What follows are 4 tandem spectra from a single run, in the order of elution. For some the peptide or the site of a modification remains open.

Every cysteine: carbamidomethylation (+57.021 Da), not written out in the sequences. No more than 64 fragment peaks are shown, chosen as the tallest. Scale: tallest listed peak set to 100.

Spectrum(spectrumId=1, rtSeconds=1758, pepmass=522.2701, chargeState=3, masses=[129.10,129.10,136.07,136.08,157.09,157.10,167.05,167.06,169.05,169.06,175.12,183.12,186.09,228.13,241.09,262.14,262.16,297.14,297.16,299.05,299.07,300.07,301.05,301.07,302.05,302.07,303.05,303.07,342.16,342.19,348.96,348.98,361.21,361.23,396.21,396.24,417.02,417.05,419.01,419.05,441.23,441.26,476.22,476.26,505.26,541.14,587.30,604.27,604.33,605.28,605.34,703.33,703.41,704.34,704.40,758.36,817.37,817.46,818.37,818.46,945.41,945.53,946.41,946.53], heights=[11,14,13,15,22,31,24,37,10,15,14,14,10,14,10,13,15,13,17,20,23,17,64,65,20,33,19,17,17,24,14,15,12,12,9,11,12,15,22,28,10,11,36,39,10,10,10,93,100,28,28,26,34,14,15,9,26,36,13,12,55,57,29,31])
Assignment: none found

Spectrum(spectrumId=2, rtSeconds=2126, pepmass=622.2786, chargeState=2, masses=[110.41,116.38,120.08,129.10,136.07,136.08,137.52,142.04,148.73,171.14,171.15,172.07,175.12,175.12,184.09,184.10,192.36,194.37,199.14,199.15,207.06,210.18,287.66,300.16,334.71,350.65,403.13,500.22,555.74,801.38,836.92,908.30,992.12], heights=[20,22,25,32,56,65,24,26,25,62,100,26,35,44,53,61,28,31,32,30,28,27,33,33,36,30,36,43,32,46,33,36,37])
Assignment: no peptide assigned

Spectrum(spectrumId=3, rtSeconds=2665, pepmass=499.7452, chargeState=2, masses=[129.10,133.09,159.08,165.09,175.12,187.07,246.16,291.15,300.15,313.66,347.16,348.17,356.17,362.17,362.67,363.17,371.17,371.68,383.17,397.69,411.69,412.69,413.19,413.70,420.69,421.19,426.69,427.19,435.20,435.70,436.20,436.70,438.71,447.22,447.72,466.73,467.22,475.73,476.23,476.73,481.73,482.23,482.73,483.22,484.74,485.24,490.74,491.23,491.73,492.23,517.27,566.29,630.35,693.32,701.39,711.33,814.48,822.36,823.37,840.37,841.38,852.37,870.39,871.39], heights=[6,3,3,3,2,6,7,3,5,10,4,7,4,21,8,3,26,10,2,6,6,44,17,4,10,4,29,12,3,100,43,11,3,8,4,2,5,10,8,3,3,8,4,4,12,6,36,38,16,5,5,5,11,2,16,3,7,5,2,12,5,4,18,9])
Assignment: unidentified

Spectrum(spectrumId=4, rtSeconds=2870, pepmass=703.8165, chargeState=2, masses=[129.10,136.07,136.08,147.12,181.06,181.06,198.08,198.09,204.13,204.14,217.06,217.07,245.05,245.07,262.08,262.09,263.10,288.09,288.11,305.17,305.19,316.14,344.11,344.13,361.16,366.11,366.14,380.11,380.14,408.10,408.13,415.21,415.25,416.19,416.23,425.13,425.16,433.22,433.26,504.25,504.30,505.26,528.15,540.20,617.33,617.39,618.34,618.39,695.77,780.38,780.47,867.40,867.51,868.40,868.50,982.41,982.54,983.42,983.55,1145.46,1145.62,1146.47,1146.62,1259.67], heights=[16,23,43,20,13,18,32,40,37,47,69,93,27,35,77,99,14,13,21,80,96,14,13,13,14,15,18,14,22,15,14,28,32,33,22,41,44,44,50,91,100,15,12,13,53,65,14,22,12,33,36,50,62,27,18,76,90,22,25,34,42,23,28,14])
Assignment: M[+15.9949]NYDSYLAQTGK (confidence 99%)
Ions assigned: 129.10 y1-H2O; 136.08 imm Y; 147.12 y1; 204.14 y2; 245.07 b2-NH3; 262.09 b2; 288.11 y3-NH3; 305.19 y3; 408.10 b3-NH3; 415.21 y4-H2O; 425.16 b3; 433.26 y4; 504.30 y5; 505.26 y5 iso1; 540.20 b4; 617.39 y6; 618.34 y6 iso1; 695.77 precursor-NH3(2+); 780.47 y7; 867.51 y8; 868.40 y8 iso1; 982.54 y9; 983.42 y9 iso1; 1145.62 y10; 1146.47 y10 iso1; 1259.67 y11

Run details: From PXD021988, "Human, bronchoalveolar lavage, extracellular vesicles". Sample organism: Homo sapiens. Recorded for this sample: material: bronchoalveolar lavage fluid; extract: large extracellular vesicles; clinical group: non-lung cancer control. Proteins were cut into peptides with trypsin. MS/MS acquired on Orbitrap Fusion Lumos. Fragments were measured at unit resolution, so match them within 0.5 m/z.